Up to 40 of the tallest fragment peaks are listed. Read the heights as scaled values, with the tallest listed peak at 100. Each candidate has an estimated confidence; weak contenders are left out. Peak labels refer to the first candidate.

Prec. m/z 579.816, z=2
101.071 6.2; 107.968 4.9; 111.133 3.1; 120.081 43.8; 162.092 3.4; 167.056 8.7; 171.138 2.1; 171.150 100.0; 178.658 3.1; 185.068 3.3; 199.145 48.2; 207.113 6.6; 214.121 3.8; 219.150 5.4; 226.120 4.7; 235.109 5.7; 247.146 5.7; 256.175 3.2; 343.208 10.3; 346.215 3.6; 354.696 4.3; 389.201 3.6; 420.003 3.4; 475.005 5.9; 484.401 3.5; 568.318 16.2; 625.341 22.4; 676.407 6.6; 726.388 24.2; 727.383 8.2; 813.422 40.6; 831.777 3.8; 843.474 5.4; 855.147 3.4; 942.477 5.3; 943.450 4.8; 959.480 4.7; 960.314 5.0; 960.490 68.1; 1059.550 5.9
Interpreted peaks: y2 = 256.18 | y3 = 343.21 | y5 = 568.32 | y6 = 625.34 | y7 = 726.39 | y8 = 813.42 | y9 = 960.49 | y10 = 1059.55 | b2 = 199.15 | b3 = 346.22 | y7-H2O 2+ = 354.70 | y9-H2O = 942.48 | a2 = 171.15 | int. FS-CO = 207.11 | int. VF-CO = 219.15 | int. PQ = 226.12 | int. FS = 235.11 | int. VF = 247.15 | imm Q = 101.07 | imm F = 120.08
Possible sequences: {"VVFSTGPQSTK[Label:13C(6)15N(2)]": 0.99}
PTMs: a heavy SILAC label on K11; Calculated monoisotopic mass: 1157.6172 Da; Share of listed intensity explained: 83%; Cleavages seen: 8 of 10; Taxon: Homo sapiens; Precursor neutral mass: 1157.617 Da; Order taken from the database: P7-Q8, T10-K11

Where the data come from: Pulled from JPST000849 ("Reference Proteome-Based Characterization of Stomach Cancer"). The sample analysed here came from Homo sapiens. The sample: strain: SNU-5; material: cells; health: stomach cancer; fraction: fraction 7. Cleaved with trypsin. Which instrument and fragmentation? Q Exactive and HCD.